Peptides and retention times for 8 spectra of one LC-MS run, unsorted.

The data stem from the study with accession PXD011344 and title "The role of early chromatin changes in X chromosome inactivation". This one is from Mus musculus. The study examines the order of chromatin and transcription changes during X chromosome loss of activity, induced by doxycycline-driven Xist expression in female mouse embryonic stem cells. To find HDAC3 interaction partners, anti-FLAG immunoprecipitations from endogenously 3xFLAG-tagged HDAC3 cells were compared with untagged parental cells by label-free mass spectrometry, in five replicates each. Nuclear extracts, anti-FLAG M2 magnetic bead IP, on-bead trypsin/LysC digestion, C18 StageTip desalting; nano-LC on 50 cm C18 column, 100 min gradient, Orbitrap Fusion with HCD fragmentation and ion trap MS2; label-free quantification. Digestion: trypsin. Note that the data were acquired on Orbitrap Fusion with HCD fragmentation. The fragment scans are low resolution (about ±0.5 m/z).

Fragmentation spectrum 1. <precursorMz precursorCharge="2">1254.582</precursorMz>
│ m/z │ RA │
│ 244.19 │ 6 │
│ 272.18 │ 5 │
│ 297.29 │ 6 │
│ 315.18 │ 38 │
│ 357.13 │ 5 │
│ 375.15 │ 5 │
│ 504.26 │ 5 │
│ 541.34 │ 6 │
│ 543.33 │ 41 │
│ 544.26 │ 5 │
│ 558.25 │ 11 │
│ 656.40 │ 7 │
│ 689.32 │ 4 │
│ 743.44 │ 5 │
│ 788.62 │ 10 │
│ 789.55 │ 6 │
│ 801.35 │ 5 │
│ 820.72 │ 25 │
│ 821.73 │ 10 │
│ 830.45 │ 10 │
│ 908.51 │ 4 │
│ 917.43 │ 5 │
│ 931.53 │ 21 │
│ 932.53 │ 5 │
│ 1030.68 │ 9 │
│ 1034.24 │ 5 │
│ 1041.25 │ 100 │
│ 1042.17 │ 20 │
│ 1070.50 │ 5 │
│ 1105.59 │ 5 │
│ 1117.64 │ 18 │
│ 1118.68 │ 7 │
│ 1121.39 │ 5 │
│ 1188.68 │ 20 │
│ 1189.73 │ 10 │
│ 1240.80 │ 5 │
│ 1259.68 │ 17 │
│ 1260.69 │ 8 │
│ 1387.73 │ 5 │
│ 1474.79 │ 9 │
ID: NSINEMESESQAASVTSSLPMPAK
Certainty: 99%
Fragment assignments: y3 or b3 315.18, b5-NH3 541.34, y5 543.33, y5 iso1 544.26, b5 558.25, y6 656.40, b6 689.32, y7 743.44, b7-NH3 801.35, y8 830.45, y9 931.53, y9 iso1 932.53, y10 1030.68, y11 1117.64, y11 iso1 1118.68, b10 1121.39, y12 1188.68, y12 iso1 1189.73, y13 1259.68, y13 iso1 1260.69, y14 1387.73, y15 1474.79
Recorded at 64.6 min

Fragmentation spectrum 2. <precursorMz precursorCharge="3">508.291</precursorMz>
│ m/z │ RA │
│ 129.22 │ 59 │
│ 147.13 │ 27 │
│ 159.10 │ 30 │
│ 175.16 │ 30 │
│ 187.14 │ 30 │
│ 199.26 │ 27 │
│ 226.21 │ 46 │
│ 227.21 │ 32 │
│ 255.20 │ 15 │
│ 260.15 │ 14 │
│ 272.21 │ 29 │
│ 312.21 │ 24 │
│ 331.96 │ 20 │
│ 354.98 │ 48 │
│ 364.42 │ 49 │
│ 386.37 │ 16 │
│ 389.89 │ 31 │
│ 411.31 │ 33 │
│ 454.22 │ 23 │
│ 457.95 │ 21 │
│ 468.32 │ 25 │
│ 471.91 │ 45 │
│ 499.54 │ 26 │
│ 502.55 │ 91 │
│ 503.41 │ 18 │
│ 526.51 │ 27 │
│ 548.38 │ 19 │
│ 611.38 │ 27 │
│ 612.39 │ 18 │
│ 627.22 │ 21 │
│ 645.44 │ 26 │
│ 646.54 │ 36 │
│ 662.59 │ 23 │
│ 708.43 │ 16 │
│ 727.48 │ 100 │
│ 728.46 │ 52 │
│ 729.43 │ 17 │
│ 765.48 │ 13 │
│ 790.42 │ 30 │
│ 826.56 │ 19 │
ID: QAANSPKVPEQLLK
Certainty: 99%
Fragment assignments: y1-H2O 129.22, y1 147.13, y3++ 187.14, y2 260.15, y6++ 364.42, b8-H2O++ 389.89, b5-H2O 454.22, precursor-H2O+++ 502.55, y9++ 526.51, y11++ 627.22, y12++ 662.59, y6 727.48, y6 iso1 728.46, y7 826.56
Recorded at 25.6 min

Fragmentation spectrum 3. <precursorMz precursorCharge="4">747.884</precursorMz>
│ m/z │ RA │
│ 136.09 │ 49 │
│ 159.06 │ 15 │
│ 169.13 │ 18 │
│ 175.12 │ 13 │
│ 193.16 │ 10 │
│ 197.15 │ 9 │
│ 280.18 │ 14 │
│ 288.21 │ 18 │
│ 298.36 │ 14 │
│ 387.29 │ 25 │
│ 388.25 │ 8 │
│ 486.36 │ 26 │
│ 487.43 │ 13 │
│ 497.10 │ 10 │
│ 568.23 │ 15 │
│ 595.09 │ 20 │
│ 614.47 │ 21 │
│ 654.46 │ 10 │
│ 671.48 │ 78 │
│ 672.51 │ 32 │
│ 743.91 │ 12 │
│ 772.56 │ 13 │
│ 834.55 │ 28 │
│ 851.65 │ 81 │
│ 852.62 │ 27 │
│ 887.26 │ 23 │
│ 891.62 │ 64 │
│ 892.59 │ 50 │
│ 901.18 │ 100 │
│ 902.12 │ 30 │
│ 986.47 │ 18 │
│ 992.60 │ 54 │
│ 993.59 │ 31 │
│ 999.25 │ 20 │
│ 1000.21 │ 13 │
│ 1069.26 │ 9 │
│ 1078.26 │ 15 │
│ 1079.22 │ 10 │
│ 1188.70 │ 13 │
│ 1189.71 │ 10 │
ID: SAEFSIHDVKTQDQDVPVTGYGQVVLR
Certainty: 99%
Fragment assignments: imm(Y) 136.09, b2 159.06, y1 175.12, y2 288.21, y3 387.29, y3 iso1 388.25, y4 486.36, y9++ 497.10, b15+++ 568.23, y11++ or b16-H2O+++ 595.09, y5 614.47, y6-NH3 654.46, y6 671.48, y6 iso1 672.51, y7 834.55, b15++ 851.65, y8 891.62, b16++ or y24+++ 901.18, b9 986.47, y9 992.60, y9 iso1 993.59, b18++ 999.25, b20-H2O++ 1069.26, b20++ 1078.26, y11 1188.70, y11 iso1 1189.71
Recorded at 58.8 min

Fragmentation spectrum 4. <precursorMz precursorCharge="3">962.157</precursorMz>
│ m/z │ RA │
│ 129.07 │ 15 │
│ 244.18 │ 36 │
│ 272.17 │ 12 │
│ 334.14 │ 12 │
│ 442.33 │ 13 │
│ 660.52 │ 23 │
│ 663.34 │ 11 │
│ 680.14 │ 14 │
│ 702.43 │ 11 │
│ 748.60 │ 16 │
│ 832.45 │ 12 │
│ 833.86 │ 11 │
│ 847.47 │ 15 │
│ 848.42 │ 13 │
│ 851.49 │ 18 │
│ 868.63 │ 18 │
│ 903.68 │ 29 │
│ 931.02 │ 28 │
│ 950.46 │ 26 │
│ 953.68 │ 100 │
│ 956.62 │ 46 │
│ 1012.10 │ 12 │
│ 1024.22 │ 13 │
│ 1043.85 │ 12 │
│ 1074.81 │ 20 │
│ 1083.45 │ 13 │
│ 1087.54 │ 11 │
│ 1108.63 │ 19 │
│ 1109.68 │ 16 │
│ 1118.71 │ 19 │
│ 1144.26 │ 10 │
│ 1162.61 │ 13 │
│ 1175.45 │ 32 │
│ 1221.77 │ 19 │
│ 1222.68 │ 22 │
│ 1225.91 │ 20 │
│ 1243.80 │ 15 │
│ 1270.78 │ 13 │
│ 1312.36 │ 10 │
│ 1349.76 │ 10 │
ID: DAFTTNSTLKPNVHHLATFSPYPTPK
Certainty: 99%
Fragment assignments: y1-H2O 129.07, y2 244.18, b3 334.14, y4 442.33, y12++ 680.14, y6 702.43, y13++ 748.60, b15++ 832.45, y23+++ 851.49, y16++ 903.68, precursor-H2O+++ 956.62, y18++ 1024.22, y19++ 1074.81, y10 1108.63, y10 iso1 1109.68, y21++ 1175.45, y11 1221.77, y22++ 1225.91, b23++ 1270.78, b24-H2O++ 1312.36, y24++ 1349.76
Recorded at 47.8 min

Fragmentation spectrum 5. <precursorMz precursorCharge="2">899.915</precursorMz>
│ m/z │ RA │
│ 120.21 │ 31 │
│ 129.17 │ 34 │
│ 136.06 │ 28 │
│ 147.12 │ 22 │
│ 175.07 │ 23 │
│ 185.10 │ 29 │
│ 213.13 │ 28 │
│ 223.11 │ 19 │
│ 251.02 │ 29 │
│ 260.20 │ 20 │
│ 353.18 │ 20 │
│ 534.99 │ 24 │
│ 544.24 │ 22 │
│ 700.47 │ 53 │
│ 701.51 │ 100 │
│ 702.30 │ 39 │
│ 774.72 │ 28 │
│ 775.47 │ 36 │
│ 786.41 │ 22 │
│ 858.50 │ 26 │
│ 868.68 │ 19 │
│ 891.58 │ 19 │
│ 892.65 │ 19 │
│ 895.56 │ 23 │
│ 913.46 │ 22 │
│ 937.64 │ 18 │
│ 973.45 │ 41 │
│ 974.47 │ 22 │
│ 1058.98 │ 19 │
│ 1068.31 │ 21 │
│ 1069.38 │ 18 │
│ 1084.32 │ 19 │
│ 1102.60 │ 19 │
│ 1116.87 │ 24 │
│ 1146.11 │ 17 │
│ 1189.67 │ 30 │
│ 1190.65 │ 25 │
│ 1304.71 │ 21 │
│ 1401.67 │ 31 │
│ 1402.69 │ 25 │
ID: FCFPDSEDSAPTLELK
Certainty: 99%
Fragment assignments: y1-H2O 129.17, y1 147.12, a2 223.11, b2 251.02, y2 260.20, y6 700.47, y13++ 701.51, y8 858.50, y9 973.45, y9 iso1 974.47, y10 1102.60, y11 1189.67, y11 iso1 1190.65, y12 1304.71, y13 1401.67, y13 iso1 1402.69
Recorded at 77.9 min

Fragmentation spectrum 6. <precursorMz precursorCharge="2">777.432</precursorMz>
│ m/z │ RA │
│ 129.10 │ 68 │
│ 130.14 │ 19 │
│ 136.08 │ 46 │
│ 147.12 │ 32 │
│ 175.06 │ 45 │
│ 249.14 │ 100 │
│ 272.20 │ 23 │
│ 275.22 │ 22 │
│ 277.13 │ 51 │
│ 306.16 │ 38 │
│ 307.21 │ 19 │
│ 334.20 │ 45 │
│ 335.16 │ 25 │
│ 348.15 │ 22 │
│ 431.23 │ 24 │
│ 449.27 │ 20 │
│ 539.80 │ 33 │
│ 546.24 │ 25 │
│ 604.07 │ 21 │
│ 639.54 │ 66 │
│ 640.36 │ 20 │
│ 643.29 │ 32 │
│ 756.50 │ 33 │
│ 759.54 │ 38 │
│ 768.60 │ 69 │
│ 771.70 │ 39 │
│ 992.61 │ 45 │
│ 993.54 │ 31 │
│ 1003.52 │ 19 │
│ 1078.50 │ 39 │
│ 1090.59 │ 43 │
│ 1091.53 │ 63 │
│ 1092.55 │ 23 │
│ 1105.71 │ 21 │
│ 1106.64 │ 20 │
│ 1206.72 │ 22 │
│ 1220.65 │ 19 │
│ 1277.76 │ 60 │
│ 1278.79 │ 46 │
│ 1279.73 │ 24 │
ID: YIATITDKEMLKK
Certainty: 99%
Fragment assignments: y1-H2O 129.10, y1 147.12, a2 249.14, y2 275.22, b2 277.13, b3 348.15, b4-H2O 431.23, b4 449.27, y10++ 604.07, y11++ 639.54, precursor-H2O++ 768.60, y8 992.61, y8 iso1 993.54, y9 1105.71, y10 1206.72, y11 1277.76, y11 iso1 1278.79
Recorded at 21.3 min

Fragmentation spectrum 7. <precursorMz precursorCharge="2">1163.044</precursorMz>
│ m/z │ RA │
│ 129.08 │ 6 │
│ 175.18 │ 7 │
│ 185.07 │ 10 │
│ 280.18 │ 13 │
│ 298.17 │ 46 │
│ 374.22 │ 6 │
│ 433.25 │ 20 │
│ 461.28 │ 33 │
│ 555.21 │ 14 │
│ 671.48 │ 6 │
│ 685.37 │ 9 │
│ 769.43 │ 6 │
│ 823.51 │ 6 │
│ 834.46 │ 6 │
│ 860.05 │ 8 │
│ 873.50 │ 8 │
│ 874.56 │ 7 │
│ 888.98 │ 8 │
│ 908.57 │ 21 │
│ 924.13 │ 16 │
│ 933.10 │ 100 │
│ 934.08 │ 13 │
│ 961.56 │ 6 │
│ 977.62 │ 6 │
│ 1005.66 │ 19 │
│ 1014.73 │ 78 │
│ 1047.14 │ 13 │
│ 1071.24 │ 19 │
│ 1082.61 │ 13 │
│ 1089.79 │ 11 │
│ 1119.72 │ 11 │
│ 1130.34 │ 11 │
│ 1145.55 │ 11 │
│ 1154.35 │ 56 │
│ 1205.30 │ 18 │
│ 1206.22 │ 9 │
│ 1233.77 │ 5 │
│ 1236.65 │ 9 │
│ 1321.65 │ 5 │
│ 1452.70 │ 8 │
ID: SPIYPLSDSETSACRYPSHSK
Certainty: 99%
Fragment assignments: y1-H2O 129.08, b2 185.07, b3-H2O 280.18, b3 298.17, a4 433.25, b4 461.28, y5 555.21, b6 671.48, b8 873.50, y17-H2O++ 924.13, y17++ 933.10, y8 977.62, y18-H2O++ 1005.66, y18++ 1014.73, y19++ 1071.24, y20++ 1119.72, precursor-H2O++ 1154.35, y11 1236.65, y13 1452.70
Recorded at 29.1 min

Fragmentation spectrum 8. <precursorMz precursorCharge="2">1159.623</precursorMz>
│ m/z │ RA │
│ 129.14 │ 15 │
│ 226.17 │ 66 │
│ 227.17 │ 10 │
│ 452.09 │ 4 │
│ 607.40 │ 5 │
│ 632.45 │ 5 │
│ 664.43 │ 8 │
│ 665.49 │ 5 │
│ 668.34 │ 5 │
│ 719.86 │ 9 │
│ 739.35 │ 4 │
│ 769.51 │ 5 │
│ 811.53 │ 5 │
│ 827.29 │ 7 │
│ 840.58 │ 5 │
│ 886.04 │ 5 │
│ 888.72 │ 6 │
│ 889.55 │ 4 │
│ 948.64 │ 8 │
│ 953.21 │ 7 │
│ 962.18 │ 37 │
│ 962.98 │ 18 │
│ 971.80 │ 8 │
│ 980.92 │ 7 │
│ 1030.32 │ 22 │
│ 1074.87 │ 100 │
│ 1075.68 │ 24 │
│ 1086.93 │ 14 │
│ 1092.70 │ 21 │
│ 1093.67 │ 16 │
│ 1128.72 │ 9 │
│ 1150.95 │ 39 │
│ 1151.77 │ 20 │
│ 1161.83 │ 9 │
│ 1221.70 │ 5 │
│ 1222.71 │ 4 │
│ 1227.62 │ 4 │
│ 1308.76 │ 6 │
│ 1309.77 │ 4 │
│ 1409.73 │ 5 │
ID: GIPKPESEATSEPALFGPHILK
Certainty: 99%
Fragment assignments: y1-H2O 129.14, y5 607.40, y6 664.43, y7 811.53, y18-H2O++ 953.21, y18++ 962.18, b20++ 1030.32, y20++ 1074.87, b21++ 1086.93, y10 1092.70, y10 iso1 1093.67, precursor-H2O++ 1150.95, y11 1221.70, y11 iso1 1222.71, y12 1308.76, y12 iso1 1309.77, y13 1409.73
Recorded at 50.0 min